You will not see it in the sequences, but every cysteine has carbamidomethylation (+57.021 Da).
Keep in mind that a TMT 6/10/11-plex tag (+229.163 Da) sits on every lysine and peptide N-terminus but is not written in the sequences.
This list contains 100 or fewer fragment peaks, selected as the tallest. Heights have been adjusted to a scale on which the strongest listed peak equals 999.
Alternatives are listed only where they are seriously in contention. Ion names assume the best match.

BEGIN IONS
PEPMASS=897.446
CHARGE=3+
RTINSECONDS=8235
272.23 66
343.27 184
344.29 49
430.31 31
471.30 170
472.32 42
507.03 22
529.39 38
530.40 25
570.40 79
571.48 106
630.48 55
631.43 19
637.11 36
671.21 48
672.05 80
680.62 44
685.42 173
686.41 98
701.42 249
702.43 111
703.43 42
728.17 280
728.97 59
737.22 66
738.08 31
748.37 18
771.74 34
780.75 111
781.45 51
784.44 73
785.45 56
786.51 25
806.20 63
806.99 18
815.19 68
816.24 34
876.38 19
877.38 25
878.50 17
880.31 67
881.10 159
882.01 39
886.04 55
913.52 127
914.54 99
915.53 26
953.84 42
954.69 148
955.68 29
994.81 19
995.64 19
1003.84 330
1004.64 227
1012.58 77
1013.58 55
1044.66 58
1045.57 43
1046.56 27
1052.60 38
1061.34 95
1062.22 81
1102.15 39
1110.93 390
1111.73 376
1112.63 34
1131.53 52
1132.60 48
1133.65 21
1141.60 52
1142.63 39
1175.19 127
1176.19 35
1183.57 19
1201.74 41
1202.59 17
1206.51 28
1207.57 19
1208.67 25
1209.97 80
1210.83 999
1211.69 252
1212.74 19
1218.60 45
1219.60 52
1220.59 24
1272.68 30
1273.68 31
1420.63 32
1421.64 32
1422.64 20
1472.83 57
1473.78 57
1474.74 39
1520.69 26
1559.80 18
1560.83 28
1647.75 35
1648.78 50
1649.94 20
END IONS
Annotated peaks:
ion	m/z
y2	272.23
y3	343.27
y4	471.30
y5	570.40
y6	685.42
y7	784.44
y9	1044.66
y10	1131.53
y11	1218.60
b2	430.31
b3	529.39
b4	630.48
b5	701.42
b8	1012.58
b9	1141.60
b9++	571.48
b10	1272.68
b12	1472.83
b13	1559.80
b13++	780.75
b17++	1003.84
b18++	1061.34
b19++	1110.93
b21++	1209.97
b12-H2O++	728.17
y8 or b7	913.52
y4 isotope	472.32
b4 isotope	631.43
y6 isotope	686.41
b5 isotope	702.43
b8 isotope	1013.58
y9 isotope	1045.57
b9 isotope	1142.63
b12 isotope	1473.78
ID: AEVTAPDVEMSLSSMEVDVQAPR
Confidence: 99%
Chemical formula: C110[13C]4H189N28[15N]O41S2; Matched intensity: 44%; Backbone bonds with an ion: 16 of 22; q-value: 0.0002; Measured neutral mass: 2689.316 Da

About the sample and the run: Origin (species): Homo sapiens. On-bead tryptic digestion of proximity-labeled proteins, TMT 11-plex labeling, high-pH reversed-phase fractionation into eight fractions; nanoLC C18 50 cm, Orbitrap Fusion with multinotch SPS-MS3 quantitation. Proteolysis: trypsin. MS2 spectra: CID, acquired on Orbitrap Fusion. MS2 resolution: low (0.5 m/z tolerance).